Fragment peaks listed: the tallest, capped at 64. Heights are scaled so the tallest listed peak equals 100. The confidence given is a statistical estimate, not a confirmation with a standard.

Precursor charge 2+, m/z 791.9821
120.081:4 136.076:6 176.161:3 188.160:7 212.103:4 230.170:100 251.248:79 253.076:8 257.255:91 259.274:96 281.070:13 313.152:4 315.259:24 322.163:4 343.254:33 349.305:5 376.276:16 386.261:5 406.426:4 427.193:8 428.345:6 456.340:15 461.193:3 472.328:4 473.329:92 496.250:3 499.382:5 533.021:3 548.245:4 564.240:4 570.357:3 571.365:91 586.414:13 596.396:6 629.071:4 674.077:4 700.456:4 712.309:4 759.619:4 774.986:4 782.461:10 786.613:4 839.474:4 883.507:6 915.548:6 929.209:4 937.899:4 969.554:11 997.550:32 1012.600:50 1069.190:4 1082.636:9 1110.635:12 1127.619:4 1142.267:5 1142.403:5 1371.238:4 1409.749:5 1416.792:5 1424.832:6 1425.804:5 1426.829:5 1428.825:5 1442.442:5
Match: (tmt)-ILDPNTNLPK(tmt), 99%
Formula: C66[13C]8H125N15[15N]2O20
Bonds covered: 9 of 9
Taxon: Mytilus galloprovincialis
Fragment ions:
  212.10 int. PN
  230.17 intact tag
  313.15 int. PNT
  315.26 a1
  343.25 b1
  376.28 y1
  427.19 int. PNTN
  428.35 a2
  456.34 b2
  473.33 y2
  571.37 b3
  586.41 y3
  700.46 y4
  782.46 b5
  883.51 b6
  915.55 y6
  969.55 a7
  997.55 b7
  1012.60 y7
  1082.64 a8
  1110.64 b8
  1127.62 y8

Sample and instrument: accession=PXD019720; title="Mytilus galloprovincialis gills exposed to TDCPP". The sample was taken from Mytilus galloprovincialis. Gill proteins extracted in urea/thiourea/CHAPS, pooled (4 gills), acetone-precipitated, reduced, alkylated, trypsin-digested, TMT6plex-labelled, high-pH reversed-phase fractionated (8 fractions); nanoLC-MS/MS on an LTQ Orbitrap Elite. The digesting enzyme was trypsin. Recorded on LTQ Orbitrap Elite.